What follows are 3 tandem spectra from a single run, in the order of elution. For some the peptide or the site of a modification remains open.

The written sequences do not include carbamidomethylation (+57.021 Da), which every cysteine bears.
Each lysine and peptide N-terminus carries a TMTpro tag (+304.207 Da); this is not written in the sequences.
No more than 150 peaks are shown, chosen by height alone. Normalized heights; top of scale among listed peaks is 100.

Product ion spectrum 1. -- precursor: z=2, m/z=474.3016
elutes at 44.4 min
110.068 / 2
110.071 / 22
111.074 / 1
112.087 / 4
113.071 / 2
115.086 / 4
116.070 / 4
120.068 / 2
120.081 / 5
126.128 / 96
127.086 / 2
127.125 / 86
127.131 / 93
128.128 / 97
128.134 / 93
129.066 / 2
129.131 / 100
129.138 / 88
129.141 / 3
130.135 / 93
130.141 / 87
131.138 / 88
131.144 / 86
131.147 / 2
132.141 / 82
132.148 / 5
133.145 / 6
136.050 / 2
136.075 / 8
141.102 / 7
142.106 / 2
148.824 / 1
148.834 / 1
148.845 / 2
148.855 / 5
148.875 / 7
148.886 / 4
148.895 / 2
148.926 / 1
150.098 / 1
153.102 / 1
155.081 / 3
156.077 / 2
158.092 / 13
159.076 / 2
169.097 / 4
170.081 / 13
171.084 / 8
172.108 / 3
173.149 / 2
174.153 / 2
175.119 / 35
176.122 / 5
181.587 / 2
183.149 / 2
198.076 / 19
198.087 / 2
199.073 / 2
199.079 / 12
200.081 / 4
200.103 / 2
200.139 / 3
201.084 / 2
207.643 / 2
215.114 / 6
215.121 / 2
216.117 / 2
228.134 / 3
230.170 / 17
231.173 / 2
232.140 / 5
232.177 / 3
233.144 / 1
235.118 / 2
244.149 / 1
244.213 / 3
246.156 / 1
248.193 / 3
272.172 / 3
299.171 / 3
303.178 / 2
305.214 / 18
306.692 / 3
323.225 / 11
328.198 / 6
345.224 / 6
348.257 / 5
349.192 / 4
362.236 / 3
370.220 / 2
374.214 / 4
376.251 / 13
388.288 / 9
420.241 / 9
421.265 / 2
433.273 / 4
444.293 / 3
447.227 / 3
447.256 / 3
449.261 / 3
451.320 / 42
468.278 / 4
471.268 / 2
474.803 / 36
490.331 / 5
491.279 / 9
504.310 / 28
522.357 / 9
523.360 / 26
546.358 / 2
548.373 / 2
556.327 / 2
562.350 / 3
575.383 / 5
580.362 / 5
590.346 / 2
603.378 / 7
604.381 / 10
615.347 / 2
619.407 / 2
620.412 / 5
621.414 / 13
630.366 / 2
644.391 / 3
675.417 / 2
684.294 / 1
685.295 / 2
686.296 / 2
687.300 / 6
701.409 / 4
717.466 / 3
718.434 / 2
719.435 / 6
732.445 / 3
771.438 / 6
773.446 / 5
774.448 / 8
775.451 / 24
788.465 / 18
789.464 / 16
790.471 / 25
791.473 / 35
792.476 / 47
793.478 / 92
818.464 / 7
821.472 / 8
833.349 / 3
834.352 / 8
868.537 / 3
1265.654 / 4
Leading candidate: AGAVLGR
Confidence: moderate, 80%
Next best: something unlisted (very low, 20%)
Assignments:
mz,ion
112.087,imm. R-NH3
126.128,reporter ion
127.125,reporter ion
127.131,reporter ion
128.128,reporter ion
128.134,reporter ion
129.131,reporter ion
129.138,reporter ion
129.141,reporter ion
130.135,reporter ion
130.141,reporter ion
131.138,reporter ion
131.144,reporter ion
131.147,reporter ion
132.141,reporter ion
132.148,reporter ion
133.145,reporter ion
158.092,y1-NH3+
175.119,y1+
176.122,y1+ 13C
215.114,y2-NH3+
216.117,y2-NH3+ 13C
232.140,y2+
233.144,y2+ 13C
305.214,cleaved tag
328.198,y3-NH3+
345.224,y3+
348.257,a1+
376.251,b1+
433.273,b2+
444.293,y4+
504.310,b3+
575.383,a4+
603.378,b4+

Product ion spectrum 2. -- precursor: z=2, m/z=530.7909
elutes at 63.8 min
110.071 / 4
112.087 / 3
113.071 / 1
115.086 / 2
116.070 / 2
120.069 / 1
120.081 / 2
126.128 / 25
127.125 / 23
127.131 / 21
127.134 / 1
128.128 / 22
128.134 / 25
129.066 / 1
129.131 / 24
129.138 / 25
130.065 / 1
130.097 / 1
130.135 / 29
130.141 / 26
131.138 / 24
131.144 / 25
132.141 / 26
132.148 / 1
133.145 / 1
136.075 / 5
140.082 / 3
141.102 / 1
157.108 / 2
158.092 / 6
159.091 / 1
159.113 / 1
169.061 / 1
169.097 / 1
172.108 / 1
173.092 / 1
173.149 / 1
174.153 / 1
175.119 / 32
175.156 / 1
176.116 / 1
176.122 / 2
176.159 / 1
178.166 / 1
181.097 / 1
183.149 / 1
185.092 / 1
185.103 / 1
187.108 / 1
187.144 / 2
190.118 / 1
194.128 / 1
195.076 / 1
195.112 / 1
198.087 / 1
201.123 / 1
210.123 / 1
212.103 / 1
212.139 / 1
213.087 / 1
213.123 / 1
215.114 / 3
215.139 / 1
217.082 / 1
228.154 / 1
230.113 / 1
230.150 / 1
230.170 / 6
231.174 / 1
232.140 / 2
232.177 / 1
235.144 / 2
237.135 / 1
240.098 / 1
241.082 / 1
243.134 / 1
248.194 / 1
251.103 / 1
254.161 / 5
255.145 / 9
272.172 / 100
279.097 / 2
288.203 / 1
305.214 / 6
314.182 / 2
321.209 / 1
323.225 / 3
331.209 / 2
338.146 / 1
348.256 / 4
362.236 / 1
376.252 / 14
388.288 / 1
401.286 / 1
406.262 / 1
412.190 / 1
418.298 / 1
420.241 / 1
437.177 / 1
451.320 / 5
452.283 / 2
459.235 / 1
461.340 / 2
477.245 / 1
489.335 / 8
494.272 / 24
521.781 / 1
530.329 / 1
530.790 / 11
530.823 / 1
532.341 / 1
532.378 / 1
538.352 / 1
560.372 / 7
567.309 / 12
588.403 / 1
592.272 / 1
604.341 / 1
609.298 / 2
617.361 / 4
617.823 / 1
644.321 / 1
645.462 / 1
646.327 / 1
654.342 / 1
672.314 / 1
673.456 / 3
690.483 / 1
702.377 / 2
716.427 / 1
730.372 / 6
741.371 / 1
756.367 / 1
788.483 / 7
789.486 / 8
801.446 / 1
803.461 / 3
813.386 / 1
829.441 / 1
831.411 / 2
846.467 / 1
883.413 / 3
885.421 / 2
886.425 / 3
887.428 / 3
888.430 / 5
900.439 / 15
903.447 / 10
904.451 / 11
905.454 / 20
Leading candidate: no peptide assigned

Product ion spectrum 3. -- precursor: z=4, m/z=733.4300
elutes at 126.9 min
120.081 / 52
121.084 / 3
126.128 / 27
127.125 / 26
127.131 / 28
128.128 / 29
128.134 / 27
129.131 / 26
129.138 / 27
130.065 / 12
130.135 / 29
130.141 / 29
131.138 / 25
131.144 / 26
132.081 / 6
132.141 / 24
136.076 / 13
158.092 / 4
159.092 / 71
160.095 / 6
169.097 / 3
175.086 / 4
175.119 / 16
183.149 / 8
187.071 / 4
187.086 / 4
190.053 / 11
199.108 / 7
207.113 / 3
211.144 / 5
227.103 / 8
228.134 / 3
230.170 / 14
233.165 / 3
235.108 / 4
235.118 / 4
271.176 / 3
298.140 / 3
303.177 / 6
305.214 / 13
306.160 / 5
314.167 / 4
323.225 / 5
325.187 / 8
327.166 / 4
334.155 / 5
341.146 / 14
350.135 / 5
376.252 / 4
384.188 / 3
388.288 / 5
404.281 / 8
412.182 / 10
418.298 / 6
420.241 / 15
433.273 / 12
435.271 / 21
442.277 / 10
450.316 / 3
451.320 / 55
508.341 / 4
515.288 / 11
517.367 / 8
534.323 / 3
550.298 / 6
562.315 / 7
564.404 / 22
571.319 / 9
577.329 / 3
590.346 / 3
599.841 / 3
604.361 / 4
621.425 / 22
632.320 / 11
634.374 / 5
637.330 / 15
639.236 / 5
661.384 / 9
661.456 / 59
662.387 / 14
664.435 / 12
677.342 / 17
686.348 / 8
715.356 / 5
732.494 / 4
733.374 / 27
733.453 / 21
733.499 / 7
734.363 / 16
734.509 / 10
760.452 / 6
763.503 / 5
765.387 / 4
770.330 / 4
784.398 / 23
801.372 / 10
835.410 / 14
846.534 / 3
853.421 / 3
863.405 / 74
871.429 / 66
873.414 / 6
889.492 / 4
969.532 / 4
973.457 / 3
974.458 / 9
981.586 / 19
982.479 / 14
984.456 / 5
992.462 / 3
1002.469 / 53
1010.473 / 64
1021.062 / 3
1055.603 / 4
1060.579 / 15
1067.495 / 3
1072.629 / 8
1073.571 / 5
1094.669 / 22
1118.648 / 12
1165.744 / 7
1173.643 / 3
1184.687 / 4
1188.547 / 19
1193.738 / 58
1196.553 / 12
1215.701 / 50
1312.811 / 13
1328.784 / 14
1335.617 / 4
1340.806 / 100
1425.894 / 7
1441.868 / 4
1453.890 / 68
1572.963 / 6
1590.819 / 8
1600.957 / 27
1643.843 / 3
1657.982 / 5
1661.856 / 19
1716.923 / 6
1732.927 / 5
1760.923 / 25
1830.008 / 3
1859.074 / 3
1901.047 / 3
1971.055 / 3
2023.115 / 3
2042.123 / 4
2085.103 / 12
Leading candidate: none found
A peptide near this m/z would explain some peaks: KEDLVFIFWAPENAPLK [z=4] - y1+ 451.320, y2+ 564.404, y3+ 661.456, y4+ 732.494, y5+ 846.534, b3+ 981.586, y7+ 1072.629, b4+ 1094.669, b5+ 1193.738, b6+ 1340.806, b7+ 1453.890, b8+ 1600.957

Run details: The biological source of the sample is Mus musculus. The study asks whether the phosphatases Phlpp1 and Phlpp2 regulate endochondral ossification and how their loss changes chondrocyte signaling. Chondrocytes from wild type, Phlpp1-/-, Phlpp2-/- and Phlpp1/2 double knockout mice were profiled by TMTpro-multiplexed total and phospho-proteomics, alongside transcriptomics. Experimental condition: material: chondrocytes; extract: total protein (unenriched); fraction: 05. The digest was prepared with trypsin. Instrument | Orbitrap Fusion Lumos.